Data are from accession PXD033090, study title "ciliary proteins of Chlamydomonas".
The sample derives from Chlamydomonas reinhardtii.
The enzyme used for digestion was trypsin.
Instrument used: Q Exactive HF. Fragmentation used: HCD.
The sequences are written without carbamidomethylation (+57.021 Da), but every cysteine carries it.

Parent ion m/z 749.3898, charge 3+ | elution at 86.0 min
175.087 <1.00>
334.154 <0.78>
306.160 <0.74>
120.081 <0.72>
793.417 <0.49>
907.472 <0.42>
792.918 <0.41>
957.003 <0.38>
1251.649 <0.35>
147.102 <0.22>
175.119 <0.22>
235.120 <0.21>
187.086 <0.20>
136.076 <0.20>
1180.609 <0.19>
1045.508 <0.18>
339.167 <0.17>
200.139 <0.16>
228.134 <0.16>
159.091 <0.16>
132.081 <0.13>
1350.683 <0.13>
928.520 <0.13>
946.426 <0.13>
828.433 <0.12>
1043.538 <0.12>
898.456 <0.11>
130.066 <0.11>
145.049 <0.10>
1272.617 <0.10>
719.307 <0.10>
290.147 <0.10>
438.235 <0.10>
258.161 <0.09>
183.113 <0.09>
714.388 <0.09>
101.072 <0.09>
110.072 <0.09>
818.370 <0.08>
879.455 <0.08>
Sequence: FWVGTAPHVAHDTITHSTLR [very strong]
Modified residues: none
Calculated monoisotopic mass: 2245.1392 Da
Share of listed intensity explained: 61%
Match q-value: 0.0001
Organism: Chlamydomonas reinhardtii
Observed mass: 2245.148 Da
Residues the ladder does not order: F1-W2, G4-T5, P7-V9, T13-I14, T15-L19
Explained peaks: {"y1": 175.119, "y6": 714.388, "y8": 928.520, "y9": 1043.538, "y10": 1180.609, "y11": 1251.649, "y14 2+": 792.918, "y15 2+": 828.433, "y17 2+": 907.472, "y18 2+": 957.003, "b2": 334.154, "y17-H2O 2+": 898.456, "a2": 306.160, "internal PH": 235.120, "Imm-H": 110.072, "Imm-F": 120.081, "Imm-W": 159.091, "y14 2+ isotope": 793.417}